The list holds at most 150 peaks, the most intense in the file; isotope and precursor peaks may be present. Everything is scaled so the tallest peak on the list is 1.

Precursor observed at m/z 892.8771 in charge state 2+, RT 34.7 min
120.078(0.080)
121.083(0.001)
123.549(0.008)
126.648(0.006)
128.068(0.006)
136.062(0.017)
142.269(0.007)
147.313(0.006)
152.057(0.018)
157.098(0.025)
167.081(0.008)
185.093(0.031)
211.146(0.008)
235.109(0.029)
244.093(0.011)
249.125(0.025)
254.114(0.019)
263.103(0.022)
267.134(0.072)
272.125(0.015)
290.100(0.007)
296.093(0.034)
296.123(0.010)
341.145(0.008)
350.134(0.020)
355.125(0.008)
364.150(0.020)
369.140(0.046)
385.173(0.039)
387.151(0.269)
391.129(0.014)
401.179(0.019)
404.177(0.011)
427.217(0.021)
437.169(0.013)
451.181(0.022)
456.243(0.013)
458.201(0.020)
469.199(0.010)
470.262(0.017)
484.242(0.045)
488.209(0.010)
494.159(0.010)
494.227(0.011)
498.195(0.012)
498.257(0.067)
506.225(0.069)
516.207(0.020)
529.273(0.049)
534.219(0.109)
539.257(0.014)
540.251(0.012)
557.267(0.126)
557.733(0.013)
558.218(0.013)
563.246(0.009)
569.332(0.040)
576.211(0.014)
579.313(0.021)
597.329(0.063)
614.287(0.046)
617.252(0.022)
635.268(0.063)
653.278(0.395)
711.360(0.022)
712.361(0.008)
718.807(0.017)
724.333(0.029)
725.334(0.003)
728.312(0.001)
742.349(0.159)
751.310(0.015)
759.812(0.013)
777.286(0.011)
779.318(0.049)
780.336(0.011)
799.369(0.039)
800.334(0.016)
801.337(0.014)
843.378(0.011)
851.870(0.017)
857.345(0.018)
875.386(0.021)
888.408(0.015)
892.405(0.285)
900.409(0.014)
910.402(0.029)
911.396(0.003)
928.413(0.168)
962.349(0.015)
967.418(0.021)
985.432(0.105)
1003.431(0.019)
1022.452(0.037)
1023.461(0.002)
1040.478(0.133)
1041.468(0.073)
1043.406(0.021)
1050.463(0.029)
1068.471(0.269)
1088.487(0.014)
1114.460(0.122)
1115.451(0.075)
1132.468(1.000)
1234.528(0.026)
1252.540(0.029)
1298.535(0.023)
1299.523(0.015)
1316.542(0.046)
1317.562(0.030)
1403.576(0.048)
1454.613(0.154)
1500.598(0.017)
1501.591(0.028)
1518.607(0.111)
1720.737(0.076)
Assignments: 120.078 immonium F, 121.083 immonium F 13C, 157.098 int(GV), 167.081 int(PS-H2O), 185.093 int(PS), 235.109 int(DF-CO), 244.093 int(GEG), 249.125 y2-H2O, 254.114 int(PSS-H2O), 263.103 int(DF), 267.134 y2, 272.125 int(PSS), 290.100 int(SSD), 350.134 int(SDF), 364.150 y3-H2O, 387.151 int(PSSD), 391.129 int(GEGM(ox)), 401.179 b3, 437.169 int(SSDF), 451.181 y4-H2O, 458.201 b4, 469.199 y4, 529.273 a5, 534.219 int(PSSDF), 539.257 b5-H2O, 557.267 b5, 557.733 b11-H2O^2, 558.218 b11-NH3^2, 614.287 b6, 635.268 y6-H2O, 653.278 y6, 724.333 b7-H2O, 725.334 b7-H2O 13C, 742.349 b7, 759.812 b15^2, 799.369 b8, 857.345 y8, 910.402 b9-H2O, 928.413 b9, 967.418 b10-H2O, 985.432 b10, 1043.406 y10, 1068.471 b11-CH4SO, 1114.460 b11-H2O, 1132.468 b11, 1298.535 b13-H2O, 1316.542 b13, 1403.576 b14, 1454.613 b15-CH4SO, 1500.598 b15-H2O, 1501.591 b15-NH3, 1518.607 b15
Hits: {"EDRGVGQGEGM(ox)PSSDFT": "99%"}
Mods: oxidation on M11; Error: +4.3 ppm; Explained intensity: 69%; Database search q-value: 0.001; Protein match: Free fatty acid receptor 2 (FFAR2, O15552); Protein positions: 312-328; Protein's organism: Homo sapiens; Order not shown by the fragments: E1-R3, P12-S13, F16-T17

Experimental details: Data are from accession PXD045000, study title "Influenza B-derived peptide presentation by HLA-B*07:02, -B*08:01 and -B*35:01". This sample is of Homo sapiens origin. The sample: strain: C1R.B*35:01; material: B-lymphoblastoid cells; genotype: transfected with HLA-B*35:01; treatment: uninfected; extract: HLA class I peptides immunopurified with W6/32 antibody; fraction: pool 3. The peptides were not produced by a protease digestion step. These spectra were measured on Q Exactive.